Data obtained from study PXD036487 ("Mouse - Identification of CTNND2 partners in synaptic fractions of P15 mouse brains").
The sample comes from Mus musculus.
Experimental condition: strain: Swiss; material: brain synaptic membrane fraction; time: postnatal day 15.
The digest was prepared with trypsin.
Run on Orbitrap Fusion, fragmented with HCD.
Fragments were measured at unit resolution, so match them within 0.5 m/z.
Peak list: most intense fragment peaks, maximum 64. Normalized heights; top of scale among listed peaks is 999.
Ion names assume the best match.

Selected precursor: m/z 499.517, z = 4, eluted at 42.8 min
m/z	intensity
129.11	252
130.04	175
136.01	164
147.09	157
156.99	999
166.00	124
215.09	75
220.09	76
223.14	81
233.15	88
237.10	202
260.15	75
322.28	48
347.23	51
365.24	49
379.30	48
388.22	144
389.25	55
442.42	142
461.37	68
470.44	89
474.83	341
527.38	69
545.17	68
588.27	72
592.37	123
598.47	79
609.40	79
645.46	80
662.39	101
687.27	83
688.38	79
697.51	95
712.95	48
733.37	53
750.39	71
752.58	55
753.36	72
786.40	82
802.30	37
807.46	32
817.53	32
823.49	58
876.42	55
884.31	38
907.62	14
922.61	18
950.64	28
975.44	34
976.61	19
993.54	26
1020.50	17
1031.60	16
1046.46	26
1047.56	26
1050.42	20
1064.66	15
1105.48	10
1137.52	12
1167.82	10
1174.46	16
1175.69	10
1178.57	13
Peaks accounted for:
ion	m/z
y1-H2O	129.11
y1	147.09
b2	237.10
a3	322.28
y6++	365.24
b8++	474.83
y5	592.37
y11++	645.46
y7	876.42
y8	975.44
y8 M+1	976.61
b9	1020.50
y9	1046.46
Top candidate: VHLEQVDKAVFHMQSVK, near certain
Mods: none; Chemical formula: C89H143N25O25S; Explained intensity: 26%; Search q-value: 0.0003; Protein's organism: Mus musculus; Order not shown by the fragments: V1-H2, L3-V6, D7-K8, M13-V16